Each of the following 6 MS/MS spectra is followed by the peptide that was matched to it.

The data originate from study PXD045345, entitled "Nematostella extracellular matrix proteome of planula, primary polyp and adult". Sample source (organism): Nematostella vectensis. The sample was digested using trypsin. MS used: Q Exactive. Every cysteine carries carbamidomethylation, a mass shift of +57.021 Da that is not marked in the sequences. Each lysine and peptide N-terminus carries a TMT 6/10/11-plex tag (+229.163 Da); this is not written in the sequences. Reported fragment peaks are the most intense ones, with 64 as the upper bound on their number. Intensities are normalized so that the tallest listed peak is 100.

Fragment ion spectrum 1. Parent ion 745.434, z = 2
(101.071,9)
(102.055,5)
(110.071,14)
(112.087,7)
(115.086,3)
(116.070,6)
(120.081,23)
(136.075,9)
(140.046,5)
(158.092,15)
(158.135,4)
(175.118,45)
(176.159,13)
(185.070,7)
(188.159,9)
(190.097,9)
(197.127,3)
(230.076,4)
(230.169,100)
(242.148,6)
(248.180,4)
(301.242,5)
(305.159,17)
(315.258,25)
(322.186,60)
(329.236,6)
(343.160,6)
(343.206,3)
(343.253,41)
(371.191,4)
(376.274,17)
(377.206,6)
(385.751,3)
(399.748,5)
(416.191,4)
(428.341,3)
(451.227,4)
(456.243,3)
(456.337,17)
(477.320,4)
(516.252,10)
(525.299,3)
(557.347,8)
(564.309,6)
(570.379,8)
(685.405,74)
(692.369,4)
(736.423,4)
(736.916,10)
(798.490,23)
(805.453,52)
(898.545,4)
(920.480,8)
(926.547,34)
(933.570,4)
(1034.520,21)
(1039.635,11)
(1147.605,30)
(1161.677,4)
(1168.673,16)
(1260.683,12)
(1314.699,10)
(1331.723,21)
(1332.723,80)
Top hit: LLNDIQLEFR (firm, 99%)
PTMs: only the fixed ones | Chemical formula: C65[13C]4H113N16[15N]O19 | Precursor neutral mass: 1488.853 Da
Labelled peaks:
(101.071,9) <Q immonium>
(102.055,5) <E immonium>
(110.071,14) <none>
(112.087,7) <R-NH3 immonium>
(115.086,3) <none>
(116.070,6) <none>
(120.081,23) <F immonium>
(136.075,9) <none>
(140.046,5) <none>
(158.092,15) <y1-NH3>
(158.135,4) <none>
(175.118,45) <y1>
(176.159,13) <none>
(185.070,7) <none>
(188.159,9) <none>
(190.097,9) <none>
(197.127,3) <none>
(230.076,4) <internal-ND>
(230.169,100) <intact tag>
(242.148,6) <internal-IQ>
(248.180,4) <none>
(301.242,5) <none>
(305.159,17) <y2-NH3>
(315.258,25) <a1>
(322.186,60) <y2>
(329.236,6) <none>
(343.160,6) <internal-LND>
(343.206,3) <none>
(343.253,41) <b1>
(371.191,4) <internal-QLE>
(376.274,17) <none>
(377.206,6) <none>
(385.751,3) <none>
(399.748,5) <none>
(416.191,4) <none>
(428.341,3) <a2>
(451.227,4) <y3>
(456.243,3) <internal-LNDI>
(456.337,17) <b2>
(477.320,4) <none>
(516.252,10) <none>
(525.299,3) <none>
(557.347,8) <none>
(564.309,6) <y4>
(570.379,8) <b3>
(685.405,74) <b4>
(692.369,4) <y5>
(736.423,4) <precursor-H2O^2+>
(736.916,10) <precursor-NH3^2+>
(798.490,23) <b5>
(805.453,52) <y6>
(898.545,4) <none>
(920.480,8) <y7>
(926.547,34) <b6>
(933.570,4) <none>
(1034.520,21) <y8>
(1039.635,11) <b7>
(1147.605,30) <y9>
(1161.677,4) <none>
(1168.673,16) <b8>
(1260.683,12) <none>
(1314.699,10) <none>
(1331.723,21) <none>
(1332.723,80) <none>

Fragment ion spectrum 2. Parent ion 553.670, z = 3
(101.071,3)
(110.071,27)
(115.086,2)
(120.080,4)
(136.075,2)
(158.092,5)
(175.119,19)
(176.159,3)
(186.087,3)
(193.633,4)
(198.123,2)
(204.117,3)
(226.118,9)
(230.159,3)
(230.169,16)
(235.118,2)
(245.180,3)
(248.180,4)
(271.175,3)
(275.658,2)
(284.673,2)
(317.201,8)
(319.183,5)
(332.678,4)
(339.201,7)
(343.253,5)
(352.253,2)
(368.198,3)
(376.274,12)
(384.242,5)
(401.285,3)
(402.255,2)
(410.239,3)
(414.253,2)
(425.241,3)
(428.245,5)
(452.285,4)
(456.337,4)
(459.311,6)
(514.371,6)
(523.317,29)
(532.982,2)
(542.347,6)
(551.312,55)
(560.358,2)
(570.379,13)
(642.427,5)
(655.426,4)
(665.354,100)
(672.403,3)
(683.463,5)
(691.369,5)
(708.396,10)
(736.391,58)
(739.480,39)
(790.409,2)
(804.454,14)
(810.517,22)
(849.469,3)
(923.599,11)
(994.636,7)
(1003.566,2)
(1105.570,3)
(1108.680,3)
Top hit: SPHNAIAPQLLIR (firm, 99%)
PTMs: only the fixed ones | Chemical formula: C72[13C]4H128N21[15N]O19 | Precursor neutral mass: 1657.988 Da
Labelled peaks:
(101.071,3) <Q immonium>
(110.071,27) <H immonium>
(115.086,2) <none>
(120.080,4) <none>
(136.075,2) <none>
(158.092,5) <y1-NH3>
(175.119,19) <y1>
(176.159,3) <none>
(186.087,3) <internal-NA>
(193.633,4) <none>
(198.123,2) <internal-PQ-CO>
(204.117,3) <none>
(226.118,9) <internal-PQ>
(230.159,3) <none>
(230.169,16) <intact tag>
(235.118,2) <internal-PH>
(245.180,3) <none>
(248.180,4) <none>
(271.175,3) <y2-NH3>
(275.658,2) <none>
(284.673,2) <none>
(317.201,8) <b1>
(319.183,5) <none>
(332.678,4) <none>
(339.201,7) <internal-PQL>
(343.253,5) <none>
(352.253,2) <none>
(368.198,3) <none>
(376.274,12) <none>
(384.242,5) <none>
(401.285,3) <y3>
(402.255,2) <none>
(410.239,3) <internal-IAPQ>
(414.253,2) <b2>
(425.241,3) <b6^2+>
(428.245,5) <none>
(452.285,4) <internal-PQLL>
(456.337,4) <none>
(459.311,6) <none>
(514.371,6) <y4>
(523.317,29) <a3>
(532.982,2) <none>
(542.347,6) <none>
(551.312,55) <b3>
(560.358,2) <none>
(570.379,13) <none>
(642.427,5) <y5>
(655.426,4) <none>
(665.354,100) <b4>
(672.403,3) <none>
(683.463,5) <none>
(691.369,5) <none>
(708.396,10) <a5>
(736.391,58) <b5>
(739.480,39) <y6>
(790.409,2) <none>
(804.454,14) <none>
(810.517,22) <y7>
(849.469,3) <b6>
(923.599,11) <y8>
(994.636,7) <y9>
(1003.566,2) <none>
(1105.570,3) <none>
(1108.680,3) <y10>

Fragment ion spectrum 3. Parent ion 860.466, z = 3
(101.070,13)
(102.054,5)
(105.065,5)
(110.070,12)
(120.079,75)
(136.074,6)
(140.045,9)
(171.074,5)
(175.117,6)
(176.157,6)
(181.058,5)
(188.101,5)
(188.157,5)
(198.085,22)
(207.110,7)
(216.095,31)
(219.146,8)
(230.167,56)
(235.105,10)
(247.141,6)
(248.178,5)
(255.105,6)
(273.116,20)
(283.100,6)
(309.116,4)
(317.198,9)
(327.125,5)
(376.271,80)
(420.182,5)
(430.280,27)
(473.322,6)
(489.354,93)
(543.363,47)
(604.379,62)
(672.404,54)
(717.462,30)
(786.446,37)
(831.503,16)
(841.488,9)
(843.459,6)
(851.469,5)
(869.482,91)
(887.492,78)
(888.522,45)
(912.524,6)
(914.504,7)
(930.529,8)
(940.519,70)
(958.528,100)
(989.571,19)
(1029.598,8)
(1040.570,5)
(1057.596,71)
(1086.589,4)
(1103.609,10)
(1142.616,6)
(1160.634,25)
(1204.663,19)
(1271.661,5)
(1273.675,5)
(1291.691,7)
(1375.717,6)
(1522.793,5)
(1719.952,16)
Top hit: SLIENTAVFSQGNTGNLDLK (firm, 99%)
PTMs: only the fixed ones | Chemical formula: C107[13C]8H189N27[15N]2O37 | Precursor neutral mass: 2578.376 Da
Labelled peaks:
(101.070,13) <Q immonium>
(102.054,5) <E immonium>
(105.065,5) <none>
(110.070,12) <none>
(120.079,75) <F immonium>
(136.074,6) <none>
(140.045,9) <none>
(171.074,5) <none>
(175.117,6) <none>
(176.157,6) <none>
(181.058,5) <none>
(188.101,5) <internal-NT-CO>
(188.157,5) <none>
(198.085,22) <internal-NT-H2O>
(207.110,7) <internal-FS-CO>
(216.095,31) <internal-NT>
(219.146,8) <internal-VF-CO>
(230.167,56) <intact tag>
(235.105,10) <internal-FS>
(247.141,6) <internal-VF>
(248.178,5) <none>
(255.105,6) <internal-SQG-H2O>
(273.116,20) <internal-SQG>
(283.100,6) <none>
(309.116,4) <none>
(317.198,9) <b1>
(327.125,5) <none>
(376.271,80) <y1>
(420.182,5) <internal-FSQG>
(430.280,27) <b2>
(473.322,6) <none>
(489.354,93) <y2>
(543.363,47) <b3>
(604.379,62) <y3>
(672.404,54) <b4>
(717.462,30) <y4>
(786.446,37) <b5>
(831.503,16) <y5>
(841.488,9) <none>
(843.459,6) <none>
(851.469,5) <none>
(869.482,91) <b6-H2O>
(887.492,78) <b6>
(888.522,45) <y6>
(912.524,6) <none>
(914.504,7) <none>
(930.529,8) <a7>
(940.519,70) <b7-H2O>
(958.528,100) <b7>
(989.571,19) <y7>
(1029.598,8) <a8>
(1040.570,5) <b8-NH3>
(1057.596,71) <b8>
(1086.589,4) <y8-NH3>
(1103.609,10) <y8>
(1142.616,6) <y9-H2O>
(1160.634,25) <y9>
(1204.663,19) <b9>
(1271.661,5) <y10-NH3>
(1273.675,5) <b10-H2O>
(1291.691,7) <b10>
(1375.717,6) <y11>
(1522.793,5) <y12>
(1719.952,16) <none>

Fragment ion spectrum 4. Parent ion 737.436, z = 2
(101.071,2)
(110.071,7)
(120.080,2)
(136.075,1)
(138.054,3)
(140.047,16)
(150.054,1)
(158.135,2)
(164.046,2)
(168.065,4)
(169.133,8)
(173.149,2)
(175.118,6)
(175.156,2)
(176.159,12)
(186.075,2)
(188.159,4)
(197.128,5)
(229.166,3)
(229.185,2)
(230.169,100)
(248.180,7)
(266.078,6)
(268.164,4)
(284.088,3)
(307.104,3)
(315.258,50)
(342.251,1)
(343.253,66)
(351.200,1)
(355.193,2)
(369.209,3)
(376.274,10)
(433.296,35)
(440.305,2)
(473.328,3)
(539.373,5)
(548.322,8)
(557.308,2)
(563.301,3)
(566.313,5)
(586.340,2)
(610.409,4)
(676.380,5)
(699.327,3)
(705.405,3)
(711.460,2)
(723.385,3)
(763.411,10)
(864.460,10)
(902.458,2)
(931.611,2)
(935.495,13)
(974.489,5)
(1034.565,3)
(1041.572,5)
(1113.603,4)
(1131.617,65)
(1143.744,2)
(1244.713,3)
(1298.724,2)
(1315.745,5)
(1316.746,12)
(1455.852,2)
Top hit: IPVATSQDGK (firm, 99%)
PTMs: only the fixed ones | Chemical formula: C59[13C]8H114N14[15N]2O20 | Precursor neutral mass: 1472.857 Da
Labelled peaks:
(101.071,2) <Q immonium>
(110.071,7) <none>
(120.080,2) <none>
(136.075,1) <none>
(138.054,3) <none>
(140.047,16) <none>
(150.054,1) <none>
(158.135,2) <none>
(164.046,2) <none>
(168.065,4) <none>
(169.133,8) <internal-PV-CO>
(173.149,2) <none>
(175.118,6) <none>
(175.156,2) <none>
(176.159,12) <none>
(186.075,2) <none>
(188.159,4) <none>
(197.128,5) <internal-PV>
(229.166,3) <none>
(229.185,2) <none>
(230.169,100) <intact tag>
(248.180,7) <none>
(266.078,6) <none>
(268.164,4) <internal-PVA>
(284.088,3) <none>
(307.104,3) <none>
(315.258,50) <a1>
(342.251,1) <none>
(343.253,66) <b1>
(351.200,1) <none>
(355.193,2) <none>
(369.209,3) <internal-PVAT>
(376.274,10) <y1>
(433.296,35) <y2>
(440.305,2) <b2>
(473.328,3) <none>
(539.373,5) <b3>
(548.322,8) <y3>
(557.308,2) <y9-H2O^2+>
(563.301,3) <none>
(566.313,5) <y9^2+>
(586.340,2) <none>
(610.409,4) <b4>
(676.380,5) <y4>
(699.327,3) <none>
(705.405,3) <none>
(711.460,2) <b5>
(723.385,3) <none>
(763.411,10) <y5>
(864.460,10) <y6>
(902.458,2) <none>
(931.611,2) <none>
(935.495,13) <y7>
(974.489,5) <none>
(1034.565,3) <y8>
(1041.572,5) <b8>
(1113.603,4) <y9-H2O>
(1131.617,65) <y9>
(1143.744,2) <none>
(1244.713,3) <none>
(1298.724,2) <none>
(1315.745,5) <none>
(1316.746,12) <none>
(1455.852,2) <none>

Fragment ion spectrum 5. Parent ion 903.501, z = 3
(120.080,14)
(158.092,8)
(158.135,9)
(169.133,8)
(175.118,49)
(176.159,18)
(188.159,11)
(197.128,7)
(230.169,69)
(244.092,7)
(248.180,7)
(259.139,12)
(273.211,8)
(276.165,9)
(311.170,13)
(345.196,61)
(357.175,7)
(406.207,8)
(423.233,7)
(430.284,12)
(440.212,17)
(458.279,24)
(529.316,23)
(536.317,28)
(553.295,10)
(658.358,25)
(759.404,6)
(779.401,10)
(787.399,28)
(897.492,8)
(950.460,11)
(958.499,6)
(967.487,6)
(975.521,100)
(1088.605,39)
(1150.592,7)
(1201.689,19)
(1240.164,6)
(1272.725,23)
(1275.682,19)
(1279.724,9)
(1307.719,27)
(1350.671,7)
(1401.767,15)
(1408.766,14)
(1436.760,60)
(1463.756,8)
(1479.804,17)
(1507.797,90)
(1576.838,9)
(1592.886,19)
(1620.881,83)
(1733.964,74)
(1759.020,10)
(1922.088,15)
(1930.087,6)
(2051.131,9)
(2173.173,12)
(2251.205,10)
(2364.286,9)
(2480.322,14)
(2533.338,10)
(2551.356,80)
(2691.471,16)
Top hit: DLAEEYKEAILPVNELFTR (firm, 99%)
PTMs: only the fixed ones | Chemical formula: C118[13C]8H200N26[15N]2O37 | Precursor neutral mass: 2707.481 Da
Labelled peaks:
(120.080,14) <F immonium>
(158.092,8) <y1-NH3>
(158.135,9) <none>
(169.133,8) <internal-PV-CO>
(175.118,49) <y1>
(176.159,18) <none>
(188.159,11) <none>
(197.128,7) <internal-PV>
(230.169,69) <intact tag>
(244.092,7) <internal-NE>
(248.180,7) <none>
(259.139,12) <y2-NH3>
(273.211,8) <none>
(276.165,9) <y2>
(311.170,13) <internal-PVN>
(345.196,61) <b1>
(357.175,7) <internal-NEL>
(406.207,8) <y3-NH3>
(423.233,7) <y3>
(430.284,12) <a2>
(440.212,17) <internal-PVNE>
(458.279,24) <b2>
(529.316,23) <b3>
(536.317,28) <y4>
(553.295,10) <internal-PVNEL>
(658.358,25) <b4>
(759.404,6) <a5>
(779.401,10) <y6>
(787.399,28) <b5>
(897.492,8) <precursor-H2O^3+>
(950.460,11) <b6>
(958.499,6) <y8-NH3>
(967.487,6) <none>
(975.521,100) <y8>
(1088.605,39) <y9>
(1150.592,7) <none>
(1201.689,19) <y10>
(1240.164,6) <none>
(1272.725,23) <y11>
(1275.682,19) <none>
(1279.724,9) <a7>
(1307.719,27) <b7>
(1350.671,7) <none>
(1401.767,15) <y12>
(1408.766,14) <a8>
(1436.760,60) <b8>
(1463.756,8) <none>
(1479.804,17) <a9>
(1507.797,90) <b9>
(1576.838,9) <none>
(1592.886,19) <a10>
(1620.881,83) <b10>
(1733.964,74) <b11>
(1759.020,10) <y13>
(1922.088,15) <y14>
(1930.087,6) <b13>
(2051.131,9) <y15>
(2173.173,12) <b15>
(2251.205,10) <y17>
(2364.286,9) <y18>
(2480.322,14) <none>
(2533.338,10) <none>
(2551.356,80) <none>
(2691.471,16) <none>

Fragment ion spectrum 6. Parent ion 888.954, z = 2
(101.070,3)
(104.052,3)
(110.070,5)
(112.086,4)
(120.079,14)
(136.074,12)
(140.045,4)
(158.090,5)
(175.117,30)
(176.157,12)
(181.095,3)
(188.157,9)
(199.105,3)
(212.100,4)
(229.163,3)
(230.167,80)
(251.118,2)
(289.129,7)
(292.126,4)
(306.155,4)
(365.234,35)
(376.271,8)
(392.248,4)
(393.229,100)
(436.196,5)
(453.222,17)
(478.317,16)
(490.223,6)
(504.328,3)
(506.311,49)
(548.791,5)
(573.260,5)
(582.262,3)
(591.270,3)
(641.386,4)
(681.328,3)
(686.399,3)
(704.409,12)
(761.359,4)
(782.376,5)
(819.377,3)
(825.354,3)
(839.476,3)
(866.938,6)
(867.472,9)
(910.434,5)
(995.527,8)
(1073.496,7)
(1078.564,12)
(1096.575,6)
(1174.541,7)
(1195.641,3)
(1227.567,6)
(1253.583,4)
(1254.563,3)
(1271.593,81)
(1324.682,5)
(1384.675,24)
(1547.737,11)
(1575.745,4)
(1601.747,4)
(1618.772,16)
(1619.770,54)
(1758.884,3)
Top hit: YLPTYQTVEFMR (firm, 99%)
PTMs: only the fixed ones | Chemical formula: C80[13C]4H126N17[15N]O22S | Precursor neutral mass: 1775.893 Da
Labelled peaks:
(101.070,3) <Q immonium>
(104.052,3) <M immonium>
(110.070,5) <none>
(112.086,4) <R-NH3 immonium>
(120.079,14) <F immonium>
(136.074,12) <Y immonium>
(140.045,4) <none>
(158.090,5) <y1-NH3>
(175.117,30) <y1>
(176.157,12) <none>
(181.095,3) <internal-PT-H2O>
(188.157,9) <none>
(199.105,3) <internal-PT>
(212.100,4) <none>
(229.163,3) <none>
(230.167,80) <intact tag>
(251.118,2) <none>
(289.129,7) <y2-NH3>
(292.126,4) <internal-YQ>
(306.155,4) <y2>
(365.234,35) <a1>
(376.271,8) <none>
(392.248,4) <none>
(393.229,100) <b1>
(436.196,5) <y3-NH3>
(453.222,17) <y3>
(478.317,16) <a2>
(490.223,6) <internal-PTYQ>
(504.328,3) <none>
(506.311,49) <b2>
(548.791,5) <none>
(573.260,5) <none>
(582.262,3) <y4>
(591.270,3) <internal-PTYQT>
(641.386,4) <none>
(681.328,3) <y5>
(686.399,3) <b4-H2O>
(704.409,12) <b4>
(761.359,4) <none>
(782.376,5) <y6>
(819.377,3) <none>
(825.354,3) <none>
(839.476,3) <a5>
(866.938,6) <none>
(867.472,9) <b5>
(910.434,5) <y7>
(995.527,8) <b6>
(1073.496,7) <y8>
(1078.564,12) <b7-H2O>
(1096.575,6) <b7>
(1174.541,7) <y9>
(1195.641,3) <b8>
(1227.567,6) <none>
(1253.583,4) <y10-H2O>
(1254.563,3) <y10-NH3>
(1271.593,81) <y10>
(1324.682,5) <b9>
(1384.675,24) <y11>
(1547.737,11) <none>
(1575.745,4) <none>
(1601.747,4) <none>
(1618.772,16) <none>
(1619.770,54) <none>
(1758.884,3) <none>